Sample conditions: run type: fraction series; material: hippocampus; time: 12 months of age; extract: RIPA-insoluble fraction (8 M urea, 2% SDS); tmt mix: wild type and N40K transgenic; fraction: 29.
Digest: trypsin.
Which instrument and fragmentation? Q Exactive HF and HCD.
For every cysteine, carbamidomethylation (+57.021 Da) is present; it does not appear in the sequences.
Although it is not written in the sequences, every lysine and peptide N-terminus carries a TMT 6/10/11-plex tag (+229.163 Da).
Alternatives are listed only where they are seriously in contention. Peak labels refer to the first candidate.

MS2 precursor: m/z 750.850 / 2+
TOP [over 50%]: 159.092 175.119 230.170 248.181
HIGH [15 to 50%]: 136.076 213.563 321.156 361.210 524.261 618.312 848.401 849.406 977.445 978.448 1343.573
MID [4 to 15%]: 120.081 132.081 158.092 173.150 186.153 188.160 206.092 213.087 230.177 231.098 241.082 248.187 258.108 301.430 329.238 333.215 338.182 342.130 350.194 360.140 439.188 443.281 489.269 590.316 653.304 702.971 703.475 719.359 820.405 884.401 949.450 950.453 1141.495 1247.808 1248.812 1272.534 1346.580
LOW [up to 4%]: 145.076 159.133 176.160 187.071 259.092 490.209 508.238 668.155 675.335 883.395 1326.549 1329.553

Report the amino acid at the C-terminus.
Arginine, written R.

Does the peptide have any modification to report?
No, none.

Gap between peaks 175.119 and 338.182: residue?
The gap comes to 163.063. The residue that fits is tyrosine (Y), residue mass 163.063.

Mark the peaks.
175.12 [y(1)+]; 338.18 [y(2)+]; 524.26 [y(3)+]; 653.30 [y(4)+]; 883.40 [y(6)+]; 361.21 [b(1)+]; 489.27 [b(2)+]; 618.31 [b(3)+]; 719.36 [b(4)+]; 848.40 [b(5)+]; 977.45 [b(6)+]; 158.09 [y(1)-NH3+]; 321.16 [y(2)-NH3+]; 333.22 [a(1)+]; 590.32 [a(3)+]; 820.41 [a(5)+]; 949.45 [a(6)+]; 342.13 [internal ETE-H2O]; 360.14 [internal ETE]; 136.08 [Y immonium]; 159.09 [W immonium]; 230.17 [cleaved tag]; 950.45 [a(6)+ iso1]

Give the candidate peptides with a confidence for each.
* MQETEEWYR, 99%

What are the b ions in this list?
b1, b2, b3, b4, b5 and b6.

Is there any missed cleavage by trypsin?
Zero missed sites.